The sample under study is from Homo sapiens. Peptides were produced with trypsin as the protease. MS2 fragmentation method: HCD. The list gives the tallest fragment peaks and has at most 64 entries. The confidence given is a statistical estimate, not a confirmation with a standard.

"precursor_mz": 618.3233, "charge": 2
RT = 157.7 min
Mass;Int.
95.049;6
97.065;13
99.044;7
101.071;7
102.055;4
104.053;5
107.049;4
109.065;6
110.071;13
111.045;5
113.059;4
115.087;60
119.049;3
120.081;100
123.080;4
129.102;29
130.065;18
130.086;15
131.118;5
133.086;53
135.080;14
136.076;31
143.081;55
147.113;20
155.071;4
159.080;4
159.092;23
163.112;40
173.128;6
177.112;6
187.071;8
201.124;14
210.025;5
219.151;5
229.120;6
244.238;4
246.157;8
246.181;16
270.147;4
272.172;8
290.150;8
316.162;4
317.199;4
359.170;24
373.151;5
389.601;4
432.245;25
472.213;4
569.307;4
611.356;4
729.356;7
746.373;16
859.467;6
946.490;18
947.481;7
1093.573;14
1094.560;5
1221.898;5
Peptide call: (+43.01)-VFSLQWGEVK 99%
Molecular formula: C58H86N14O16; Precursor error: -2.1 ppm; Share of listed intensity explained: 58%; Cleavages seen: 6 of 9; Taxon: Homo sapiens; Neutral mass: 1234.632 Da; Residues the ladder does not order: L4-W6, G7-E8
Fragment annotation:
* 101.071 = Imm-Q
* 102.055 = Imm-E
* 115.087 = a1
* 120.081 = Imm-F
* 129.102 = y1-18
* 130.086 = y1-17
* 143.081 = b1
* 147.113 = y1
* 159.092 = Imm-W
* 173.128 = SL-28 internal
* 187.071 = GE internal
* 201.124 = SL internal
* 229.120 = EV internal
* 246.181 = y2
* 290.150 = b2
* 359.170 = b3-18
* 373.151 = WGE internal
* 432.245 = y4
* 729.356 = y6-17
* 859.467 = y7
* 946.490 = y8
* 1093.573 = y9